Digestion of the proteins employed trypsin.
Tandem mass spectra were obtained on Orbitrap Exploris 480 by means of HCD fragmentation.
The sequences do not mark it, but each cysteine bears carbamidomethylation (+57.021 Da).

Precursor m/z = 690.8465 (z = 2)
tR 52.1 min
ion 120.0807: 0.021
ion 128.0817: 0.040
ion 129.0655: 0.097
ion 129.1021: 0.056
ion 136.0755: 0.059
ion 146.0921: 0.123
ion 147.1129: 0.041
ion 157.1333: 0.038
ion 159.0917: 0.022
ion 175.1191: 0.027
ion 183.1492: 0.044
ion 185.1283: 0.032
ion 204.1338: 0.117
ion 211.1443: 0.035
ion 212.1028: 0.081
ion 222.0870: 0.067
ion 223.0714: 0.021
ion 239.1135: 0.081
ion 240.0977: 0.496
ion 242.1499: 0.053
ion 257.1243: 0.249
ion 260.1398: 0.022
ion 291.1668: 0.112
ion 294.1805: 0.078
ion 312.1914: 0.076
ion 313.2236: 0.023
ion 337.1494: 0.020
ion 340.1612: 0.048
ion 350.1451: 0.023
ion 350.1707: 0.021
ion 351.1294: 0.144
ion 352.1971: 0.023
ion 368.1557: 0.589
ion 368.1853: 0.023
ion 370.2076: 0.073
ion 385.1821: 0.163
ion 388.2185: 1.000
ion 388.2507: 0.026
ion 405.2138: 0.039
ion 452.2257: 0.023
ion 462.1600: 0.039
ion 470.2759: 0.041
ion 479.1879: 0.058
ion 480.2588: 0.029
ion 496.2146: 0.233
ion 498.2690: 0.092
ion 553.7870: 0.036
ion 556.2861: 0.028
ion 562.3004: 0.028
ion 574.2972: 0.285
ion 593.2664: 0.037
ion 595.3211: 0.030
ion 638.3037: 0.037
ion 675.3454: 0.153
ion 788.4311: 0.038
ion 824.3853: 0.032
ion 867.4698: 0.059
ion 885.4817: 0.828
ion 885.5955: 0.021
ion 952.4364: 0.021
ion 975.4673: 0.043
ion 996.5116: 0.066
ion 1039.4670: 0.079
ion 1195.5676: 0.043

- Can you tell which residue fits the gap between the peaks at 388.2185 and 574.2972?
  The match is tryptophan (W): gap 186.0787, residue mass 186.0793.

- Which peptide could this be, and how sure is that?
  [Gln->pyro-Glu]-QQQQPLTWPSGK, 99%

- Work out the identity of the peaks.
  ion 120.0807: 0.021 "?"
ion 128.0817: 0.040 "?"
ion 129.0655: 0.097 "?"
ion 129.1021: 0.056 "y(1)-H2O+"
ion 136.0755: 0.059 "?"
ion 146.0921: 0.123 "?"
ion 147.1129: 0.041 "y(1)+"
ion 157.1333: 0.038 "?"
ion 159.0917: 0.022 "immonium W"
ion 175.1191: 0.027 "?"
ion 183.1492: 0.044 "int(PL-CO)"
ion 185.1283: 0.032 "?"
ion 204.1338: 0.117 "y(2)+"
ion 211.1443: 0.035 "int(PL)"
ion 212.1028: 0.081 "a(2)+"
ion 222.0870: 0.067 "b(2)-H2O+"
ion 223.0714: 0.021 "b(2)-NH3+"
ion 239.1135: 0.081 "?"
ion 240.0977: 0.496 "b(2)+"
ion 242.1499: 0.053 "?"
ion 257.1243: 0.249 "int(QQ)"
ion 260.1398: 0.022 "?"
ion 291.1668: 0.112 "y(3)+"
ion 294.1805: 0.078 "int(PLT-H2O)"
ion 312.1914: 0.076 "int(PLT)"
ion 313.2236: 0.023 "?"
ion 337.1494: 0.020 "?"
ion 340.1612: 0.048 "a(3)+"
ion 350.1451: 0.023 "b(3)-H2O+"
ion 350.1707: 0.021 "?"
ion 351.1294: 0.144 "b(3)-NH3+"
ion 352.1971: 0.023 "?"
ion 368.1557: 0.589 "b(3)+"
ion 368.1853: 0.023 "?"
ion 370.2076: 0.073 "y(4)-H2O+"
ion 385.1821: 0.163 "int(QQQ)"
ion 388.2185: 1.000 "y(4)+"
ion 388.2507: 0.026 "?"
ion 405.2138: 0.039 "?"
ion 452.2257: 0.023 "?"
ion 462.1600: 0.039 "?"
ion 470.2759: 0.041 "?"
ion 479.1879: 0.058 "b(4)-NH3+"
ion 480.2588: 0.029 "?"
ion 496.2146: 0.233 "b(4)+"
ion 498.2690: 0.092 "y(9)-H2O++"
ion 553.7870: 0.036 "?"
ion 556.2861: 0.028 "y(5)-H2O+"
ion 562.3004: 0.028 "y(10)-H2O++"
ion 574.2972: 0.285 "y(5)+"
ion 593.2664: 0.037 "b(5)+"
ion 595.3211: 0.030 "int(PLTWP)"
ion 638.3037: 0.037 "?"
ion 675.3454: 0.153 "y(6)+"
ion 788.4311: 0.038 "y(7)+"
ion 824.3853: 0.032 "?"
ion 867.4698: 0.059 "y(8)-H2O+"
ion 885.4817: 0.828 "y(8)+"
ion 885.5955: 0.021 "?"
ion 952.4364: 0.021 "?"
ion 975.4673: 0.043 "b(8)-H2O+"
ion 996.5116: 0.066 "y(9)-NH3+"
ion 1039.4670: 0.079 "?"
ion 1195.5676: 0.043 "?"

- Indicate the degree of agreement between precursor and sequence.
  Error in ppm: -3.6 (calculated m/z 690.8490).